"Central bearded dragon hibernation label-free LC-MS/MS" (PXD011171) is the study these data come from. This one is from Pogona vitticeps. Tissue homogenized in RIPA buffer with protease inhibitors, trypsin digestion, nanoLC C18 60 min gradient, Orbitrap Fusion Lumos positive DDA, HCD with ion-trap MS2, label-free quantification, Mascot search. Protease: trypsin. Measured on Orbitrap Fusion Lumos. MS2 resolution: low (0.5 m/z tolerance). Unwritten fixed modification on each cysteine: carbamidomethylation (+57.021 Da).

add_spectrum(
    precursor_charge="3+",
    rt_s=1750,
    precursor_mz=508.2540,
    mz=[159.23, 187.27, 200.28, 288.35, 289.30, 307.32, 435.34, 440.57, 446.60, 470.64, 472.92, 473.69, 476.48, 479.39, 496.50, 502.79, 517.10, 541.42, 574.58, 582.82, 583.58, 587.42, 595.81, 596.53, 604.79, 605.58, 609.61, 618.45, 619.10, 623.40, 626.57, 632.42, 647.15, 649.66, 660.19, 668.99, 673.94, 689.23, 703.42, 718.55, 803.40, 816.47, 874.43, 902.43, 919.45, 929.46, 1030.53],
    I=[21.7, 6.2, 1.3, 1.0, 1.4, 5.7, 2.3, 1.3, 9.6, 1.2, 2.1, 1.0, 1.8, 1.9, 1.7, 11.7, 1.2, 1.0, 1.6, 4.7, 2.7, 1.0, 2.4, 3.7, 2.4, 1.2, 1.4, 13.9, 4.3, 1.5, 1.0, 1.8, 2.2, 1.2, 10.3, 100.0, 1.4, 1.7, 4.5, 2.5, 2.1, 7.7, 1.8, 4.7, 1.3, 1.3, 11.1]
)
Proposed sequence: SVTACREANVKCK (0.99)
Mods: only the fixed ones; Chemical formula: C60H107N21O21S2; Matched intensity: 65%; Backbone bonds with an ion: 6 of 12; Source protein: Synaptophysin (SYP, A0A6J0TK06); Neutral mass: 1521.740 Da
Marked peaks: 159.23 a2, 187.27 b2, 307.32 y2, 435.34 y3, 446.60 y11+++, 582.82 y9++, 618.45 y10++, 660.19 y11-H2O++, 668.99 y11++, 718.55 y12++